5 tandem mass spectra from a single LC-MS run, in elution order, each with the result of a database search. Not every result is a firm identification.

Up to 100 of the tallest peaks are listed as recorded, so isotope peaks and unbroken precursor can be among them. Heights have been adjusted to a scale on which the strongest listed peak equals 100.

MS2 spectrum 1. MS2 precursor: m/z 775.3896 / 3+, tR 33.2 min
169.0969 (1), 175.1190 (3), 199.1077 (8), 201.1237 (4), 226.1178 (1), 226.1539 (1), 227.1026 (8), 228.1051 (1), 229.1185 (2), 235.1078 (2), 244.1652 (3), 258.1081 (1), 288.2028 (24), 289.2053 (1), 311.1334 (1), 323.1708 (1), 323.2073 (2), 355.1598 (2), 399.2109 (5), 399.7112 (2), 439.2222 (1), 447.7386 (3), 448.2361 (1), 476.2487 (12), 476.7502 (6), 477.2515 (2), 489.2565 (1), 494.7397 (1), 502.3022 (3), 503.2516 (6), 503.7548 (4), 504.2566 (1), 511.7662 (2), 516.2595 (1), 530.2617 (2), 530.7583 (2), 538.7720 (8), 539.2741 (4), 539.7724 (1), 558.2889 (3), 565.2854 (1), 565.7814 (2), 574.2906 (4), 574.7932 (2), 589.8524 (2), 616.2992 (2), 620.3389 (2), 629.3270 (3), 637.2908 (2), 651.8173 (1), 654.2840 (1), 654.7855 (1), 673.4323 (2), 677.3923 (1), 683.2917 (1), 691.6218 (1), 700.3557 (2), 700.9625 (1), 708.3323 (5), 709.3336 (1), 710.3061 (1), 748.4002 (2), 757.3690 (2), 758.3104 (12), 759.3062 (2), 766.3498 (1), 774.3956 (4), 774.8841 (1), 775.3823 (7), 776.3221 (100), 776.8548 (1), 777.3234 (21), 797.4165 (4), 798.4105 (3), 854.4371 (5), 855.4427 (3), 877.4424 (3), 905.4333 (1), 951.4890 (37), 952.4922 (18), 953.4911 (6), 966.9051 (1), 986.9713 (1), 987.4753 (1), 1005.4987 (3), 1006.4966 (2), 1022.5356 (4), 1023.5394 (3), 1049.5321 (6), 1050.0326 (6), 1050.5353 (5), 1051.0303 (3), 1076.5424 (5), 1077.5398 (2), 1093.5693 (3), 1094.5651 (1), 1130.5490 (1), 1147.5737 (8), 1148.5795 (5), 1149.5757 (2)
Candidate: [Delta:H(2)C(2)]-AEPPKAPEQEQAAPGPAAGGEAPK
Assignment confidence: 85%
Other possibilities: none close
Matched intensity: 43%
Bond coverage: 11 of 23
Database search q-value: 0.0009
Source protein: Brain acid soluble protein 1 (BASP1, P80723)
Precursor neutral mass: 2323.147 Da
Peaks accounted for: 169.10 = int(AP), 199.11 = a(2)+, 226.12 = int(APG), 226.15 = y(2)-H2O+, 227.10 = b(2)+, 228.11 = b(2)+ isotope, 244.17 = y(2)+, 258.11 = int(EQ), 323.17 = int(APGP), 323.21 = int(PPK), 355.16 = int(PEQ), 399.21 = y(9)++, 399.71 = y(9)++ isotope, 476.25 = y(11)++, 476.75 = y(11)++ isotope, 477.25 = y(11)++ 2nd isotope, 503.25 = y(12)-NH3++, 503.75 = y(12)-NH3++ isotope, 504.26 = y(12)-NH3++ 2nd isotope, 511.77 = y(12)++, 538.77 = y(13)-NH3++, 539.27 = y(13)-NH3++ isotope, 539.77 = y(13)-NH3++ 2nd isotope, 558.29 = y(6)+, 616.30 = b(11)++, 620.34 = b(6)+, 629.33 = y(7)+, 651.82 = b(12)++, 700.36 = y(8)+, 797.42 = y(9)+, 854.44 = y(10)+, 855.44 = y(10)+ isotope, 951.49 = y(11)+, 952.49 = y(11)+ isotope, 953.49 = y(11)+ 2nd isotope, 1022.54 = y(12)+, 1023.54 = y(12)+ isotope, 1049.53 = y(22)++, 1050.03 = y(22)++ isotope, 1050.54 = y(22)++ 2nd isotope, 1051.03 = y(22)++ 3rd isotope, 1076.54 = y(13)-NH3+, 1077.54 = y(13)-NH3+ isotope, 1093.57 = y(13)+, 1094.57 = y(13)+ isotope

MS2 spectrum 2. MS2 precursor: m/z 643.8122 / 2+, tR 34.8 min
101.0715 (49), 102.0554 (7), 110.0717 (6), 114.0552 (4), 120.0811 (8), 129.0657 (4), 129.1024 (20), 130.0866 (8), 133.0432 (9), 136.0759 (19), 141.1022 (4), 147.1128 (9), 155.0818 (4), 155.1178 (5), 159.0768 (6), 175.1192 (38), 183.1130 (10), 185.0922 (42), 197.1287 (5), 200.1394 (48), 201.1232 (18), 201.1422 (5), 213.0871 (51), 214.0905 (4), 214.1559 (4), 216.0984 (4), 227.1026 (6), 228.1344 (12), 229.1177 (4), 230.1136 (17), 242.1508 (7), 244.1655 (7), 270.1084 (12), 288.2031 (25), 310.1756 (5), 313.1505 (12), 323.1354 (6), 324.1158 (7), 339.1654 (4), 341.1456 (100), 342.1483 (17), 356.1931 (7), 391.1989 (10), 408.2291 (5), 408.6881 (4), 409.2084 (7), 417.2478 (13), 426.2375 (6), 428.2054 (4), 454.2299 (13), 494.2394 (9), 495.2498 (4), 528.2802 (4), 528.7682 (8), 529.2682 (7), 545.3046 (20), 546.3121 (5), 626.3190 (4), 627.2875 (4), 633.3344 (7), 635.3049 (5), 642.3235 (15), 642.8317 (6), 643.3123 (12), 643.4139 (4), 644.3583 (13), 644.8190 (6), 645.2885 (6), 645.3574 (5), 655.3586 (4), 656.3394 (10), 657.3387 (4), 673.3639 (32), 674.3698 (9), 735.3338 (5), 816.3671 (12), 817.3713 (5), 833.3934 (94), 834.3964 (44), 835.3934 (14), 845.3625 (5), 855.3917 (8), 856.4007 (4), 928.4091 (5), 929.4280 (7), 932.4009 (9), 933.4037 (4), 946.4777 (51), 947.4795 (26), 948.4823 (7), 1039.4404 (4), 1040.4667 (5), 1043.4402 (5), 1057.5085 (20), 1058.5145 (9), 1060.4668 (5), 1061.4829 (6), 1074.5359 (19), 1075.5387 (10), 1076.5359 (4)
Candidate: [Delta:H(2)C(2)]-ADQLC[Carbamidomethyl]QQELR
Assignment confidence: 80%
Other possibilities: none close
Precursor neutral mass: 1285.610 Da
Peaks accounted for: 101.07 = immonium Q, 102.06 = immonium E, 133.04 = immonium C(cam), 175.12 = y(1)+, 185.09 = a(2)+, 213.09 = b(2)+, 214.09 = b(2)+ isotope, 214.16 = int(QL-CO), 242.15 = int(QL), 288.20 = y(2)+, 313.15 = a(3)+, 323.14 = b(3)-H2O+, 324.12 = b(3)-NH3+, 341.15 = b(3)+, 342.15 = b(3)+ isotope, 408.69 = y(6)-NH3++, 417.25 = y(3)+, 426.24 = a(4)+, 454.23 = b(4)+, 528.28 = y(4)-NH3+, 528.77 = y(8)-H2O++, 529.27 = y(8)-H2O++ isotope, 545.30 = y(4)+, 546.31 = y(4)+ isotope, 635.30 = p-NH3++, 655.36 = y(5)-H2O+, 656.34 = y(5)-NH3+, 657.34 = y(5)-NH3+ isotope, 673.36 = y(5)+, 674.37 = y(5)+ isotope, 816.37 = y(6)-NH3+, 817.37 = y(6)-NH3+ isotope, 833.39 = y(6)+, 834.40 = y(6)+ isotope, 835.39 = y(6)+ 2nd isotope, 946.48 = y(7)+, 947.48 = y(7)+ isotope, 948.48 = y(7)+ 2nd isotope, 1057.51 = y(8)-NH3+, 1058.51 = y(8)-NH3+ isotope, 1074.54 = y(8)+, 1075.54 = y(8)+ isotope, 1076.54 = y(8)+ 2nd isotope

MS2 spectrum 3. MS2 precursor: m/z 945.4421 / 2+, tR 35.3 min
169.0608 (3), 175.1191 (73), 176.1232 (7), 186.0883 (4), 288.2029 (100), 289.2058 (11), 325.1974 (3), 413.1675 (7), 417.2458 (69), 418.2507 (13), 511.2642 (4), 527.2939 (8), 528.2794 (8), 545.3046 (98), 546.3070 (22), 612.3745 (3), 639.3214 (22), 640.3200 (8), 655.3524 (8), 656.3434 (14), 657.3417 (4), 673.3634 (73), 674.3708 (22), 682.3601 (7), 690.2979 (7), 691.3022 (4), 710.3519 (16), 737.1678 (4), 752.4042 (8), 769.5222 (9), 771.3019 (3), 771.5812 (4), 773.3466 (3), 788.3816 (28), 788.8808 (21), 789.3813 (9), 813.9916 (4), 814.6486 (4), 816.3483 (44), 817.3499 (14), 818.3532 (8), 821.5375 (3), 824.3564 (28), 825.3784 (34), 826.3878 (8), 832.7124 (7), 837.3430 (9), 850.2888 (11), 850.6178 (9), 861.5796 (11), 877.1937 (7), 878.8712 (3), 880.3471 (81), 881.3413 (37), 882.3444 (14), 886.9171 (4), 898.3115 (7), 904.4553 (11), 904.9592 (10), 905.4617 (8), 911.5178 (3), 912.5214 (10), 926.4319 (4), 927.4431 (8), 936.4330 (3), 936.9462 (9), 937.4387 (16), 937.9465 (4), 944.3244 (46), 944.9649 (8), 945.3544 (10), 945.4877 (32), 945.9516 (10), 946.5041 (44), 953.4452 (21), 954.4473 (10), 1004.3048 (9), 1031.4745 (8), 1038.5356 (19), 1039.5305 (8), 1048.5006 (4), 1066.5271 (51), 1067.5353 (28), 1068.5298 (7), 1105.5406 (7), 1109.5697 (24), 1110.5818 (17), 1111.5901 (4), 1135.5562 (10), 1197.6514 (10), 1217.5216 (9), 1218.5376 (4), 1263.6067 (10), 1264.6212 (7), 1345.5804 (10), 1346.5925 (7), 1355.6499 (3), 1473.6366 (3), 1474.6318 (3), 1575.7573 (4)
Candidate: GQEPARADQLC[Trioxidation]QQELR
Assignment confidence: 90%
Other possibilities: none close
Matched intensity: 57%
Bond coverage: 12 of 15
Precursor neutral mass: 1888.870 Da
Peaks accounted for: 169.06 = b(2)-NH3+, 175.12 = y(1)+, 176.12 = y(1)+ isotope, 186.09 = b(2)+, 288.20 = y(2)+, 289.21 = y(2)+ isotope, 325.20 = int(PAR), 417.25 = y(3)+, 418.25 = y(3)+ isotope, 511.26 = int(PARAD), 527.29 = y(4)-H2O+, 528.28 = y(4)-NH3+, 545.30 = y(4)+, 546.31 = y(4)+ isotope, 639.32 = b(6)+, 640.32 = b(6)+ isotope, 655.35 = y(5)-H2O+, 673.36 = y(5)+, 674.37 = y(5)+ isotope, 682.36 = a(7)+, 710.35 = b(7)+, 788.38 = y(13)++, 788.88 = y(13)++ isotope, 789.38 = y(13)++ 2nd isotope, 824.36 = y(6)+, 825.38 = b(8)+, 826.39 = b(8)+ isotope, 936.43 = p-H2O++, 937.44 = y(7)+, 953.45 = b(9)+, 954.45 = b(9)+ isotope, 1038.54 = a(10)+, 1039.53 = a(10)+ isotope, 1066.53 = b(10)+, 1067.54 = b(10)+ isotope, 1068.53 = b(10)+ 2nd isotope, 1217.52 = b(11)+, 1345.58 = b(12)+, 1346.59 = b(12)+ isotope, 1473.64 = b(13)+, 1474.63 = b(13)+ isotope, 1575.76 = y(13)+

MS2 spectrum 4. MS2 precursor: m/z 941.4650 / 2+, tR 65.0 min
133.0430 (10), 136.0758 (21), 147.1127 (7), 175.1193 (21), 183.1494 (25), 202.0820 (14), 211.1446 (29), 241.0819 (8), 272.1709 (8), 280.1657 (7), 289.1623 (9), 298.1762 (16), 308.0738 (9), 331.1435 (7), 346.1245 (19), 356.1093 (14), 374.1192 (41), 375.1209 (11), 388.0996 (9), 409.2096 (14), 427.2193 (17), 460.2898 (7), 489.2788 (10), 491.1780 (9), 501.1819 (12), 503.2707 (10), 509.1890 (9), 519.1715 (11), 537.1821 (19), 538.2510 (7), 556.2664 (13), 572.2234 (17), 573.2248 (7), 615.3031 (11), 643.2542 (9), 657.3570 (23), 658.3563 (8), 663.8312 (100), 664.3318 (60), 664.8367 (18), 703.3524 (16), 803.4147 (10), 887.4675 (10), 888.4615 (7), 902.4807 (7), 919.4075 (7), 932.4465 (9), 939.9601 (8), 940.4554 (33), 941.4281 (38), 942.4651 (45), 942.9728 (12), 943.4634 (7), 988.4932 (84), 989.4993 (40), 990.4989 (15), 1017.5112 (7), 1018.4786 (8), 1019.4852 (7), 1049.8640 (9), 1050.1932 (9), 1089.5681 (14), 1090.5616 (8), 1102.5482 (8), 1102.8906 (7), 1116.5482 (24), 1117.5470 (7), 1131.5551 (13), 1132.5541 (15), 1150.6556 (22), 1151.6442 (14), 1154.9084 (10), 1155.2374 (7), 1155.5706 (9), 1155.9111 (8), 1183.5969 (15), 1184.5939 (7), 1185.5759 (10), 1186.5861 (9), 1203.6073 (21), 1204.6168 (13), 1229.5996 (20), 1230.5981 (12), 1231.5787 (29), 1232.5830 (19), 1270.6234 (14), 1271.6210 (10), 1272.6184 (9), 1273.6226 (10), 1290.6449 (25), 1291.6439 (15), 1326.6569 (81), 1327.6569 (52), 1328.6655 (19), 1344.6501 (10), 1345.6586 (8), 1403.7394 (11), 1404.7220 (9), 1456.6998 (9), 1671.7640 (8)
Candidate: [Delta:H(2)C(2)]-LASEEPPDDEEALATIR
Assignment confidence: 75%
Other possibilities: none close
Precursor neutral mass: 1880.915 Da
Peaks accounted for: 175.12 = y(1)+, 183.15 = a(2)+, 211.14 = b(2)+, 280.17 = b(3)-H2O+, 298.18 = b(3)+, 346.12 = int(SEE), 356.11 = int(DEE-H2O), 374.12 = int(DEE), 375.12 = int(DEE) isotope, 409.21 = b(4)-H2O+, 427.22 = b(4)+, 460.29 = y(4)+, 538.25 = b(5)-H2O+, 556.27 = b(5)+, 615.30 = y(11)++, 663.83 = y(12)++, 664.33 = y(12)++ isotope, 664.84 = y(12)++ 2nd isotope, 902.48 = y(8)+, 932.45 = p-H2O++, 1017.51 = y(9)+, 1132.55 = y(10)+, 1229.60 = y(11)+, 1230.60 = y(11)+ isotope, 1326.66 = y(12)+, 1327.66 = y(12)+ isotope, 1328.67 = y(12)+ 2nd isotope, 1671.76 = y(15)+

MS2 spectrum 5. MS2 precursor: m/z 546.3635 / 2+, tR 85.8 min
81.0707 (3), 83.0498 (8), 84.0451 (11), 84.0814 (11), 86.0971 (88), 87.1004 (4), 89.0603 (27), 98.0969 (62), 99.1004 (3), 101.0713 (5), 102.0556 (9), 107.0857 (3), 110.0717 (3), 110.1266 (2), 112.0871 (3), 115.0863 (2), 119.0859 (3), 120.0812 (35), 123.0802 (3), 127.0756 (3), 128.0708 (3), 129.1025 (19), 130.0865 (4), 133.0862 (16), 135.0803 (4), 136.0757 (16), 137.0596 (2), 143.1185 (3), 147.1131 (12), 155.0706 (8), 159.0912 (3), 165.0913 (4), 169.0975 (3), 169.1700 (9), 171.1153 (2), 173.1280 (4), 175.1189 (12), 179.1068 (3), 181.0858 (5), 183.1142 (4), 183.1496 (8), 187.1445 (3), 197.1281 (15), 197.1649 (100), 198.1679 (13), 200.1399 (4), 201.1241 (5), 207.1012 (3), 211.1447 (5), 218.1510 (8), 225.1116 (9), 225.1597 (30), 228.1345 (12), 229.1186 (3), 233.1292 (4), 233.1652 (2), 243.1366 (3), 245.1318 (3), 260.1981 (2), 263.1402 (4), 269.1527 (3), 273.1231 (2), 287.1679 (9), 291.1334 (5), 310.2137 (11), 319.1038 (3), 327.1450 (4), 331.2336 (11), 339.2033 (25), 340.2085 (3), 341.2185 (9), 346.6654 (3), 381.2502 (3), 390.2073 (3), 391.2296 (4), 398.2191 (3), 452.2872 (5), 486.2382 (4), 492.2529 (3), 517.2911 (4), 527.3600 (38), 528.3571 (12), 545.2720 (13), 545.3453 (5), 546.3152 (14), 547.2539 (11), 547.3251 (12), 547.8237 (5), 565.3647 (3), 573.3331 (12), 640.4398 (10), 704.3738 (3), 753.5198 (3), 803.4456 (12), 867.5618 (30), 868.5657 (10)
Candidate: [Delta:H(2)C(2)]-VVNIIPVIAK
Assignment confidence: 90%
Other possibilities: none close
Matched intensity: 58%
Bond coverage: 7 of 9
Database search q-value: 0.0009
Precursor neutral mass: 1090.712 Da
Peaks accounted for: 84.08 = immonium K-NH3, 86.10 = immonium L/I, 87.10 = immonium L/I isotope, 98.10 = a(1)+, 99.10 = a(1)+ isotope, 129.10 = y(1)-H2O+, 130.09 = y(1)-NH3+, 147.11 = y(1)+, 183.15 = int(IP-CO), 197.13 = int(PV), 197.16 = a(2)+, 198.17 = a(2)+ isotope, 200.14 = y(2)-H2O+, 201.12 = y(2)-NH3+, 211.14 = int(IP), 218.15 = y(2)+, 225.16 = b(2)+, 228.13 = int(NI), 310.21 = int(IPV), 331.23 = y(3)+, 339.20 = b(3)+, 340.21 = b(3)+ isotope, 341.22 = int(NII), 381.25 = int(PVIA), 452.29 = b(4)+, 527.36 = y(5)+, 565.36 = b(5)+, 640.44 = y(6)+, 753.52 = y(7)+, 867.56 = y(8)+, 868.57 = y(8)+ isotope

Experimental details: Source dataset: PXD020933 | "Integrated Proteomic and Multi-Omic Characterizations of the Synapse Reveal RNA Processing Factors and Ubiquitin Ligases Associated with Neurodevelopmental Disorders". The study covers Homo sapiens and Mus musculus. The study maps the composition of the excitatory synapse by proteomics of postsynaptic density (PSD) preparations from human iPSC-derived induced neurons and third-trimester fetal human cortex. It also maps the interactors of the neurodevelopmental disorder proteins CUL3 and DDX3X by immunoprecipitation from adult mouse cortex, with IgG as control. Conditions of this sample: strain: hiPSC-derived induced neurons; material: induced neurons; time: 3 weeks; extract: postsynaptic density fraction. The peptides result from digestion with trypsin. Precursors were fragmented using HCD; instrument: Q Exactive.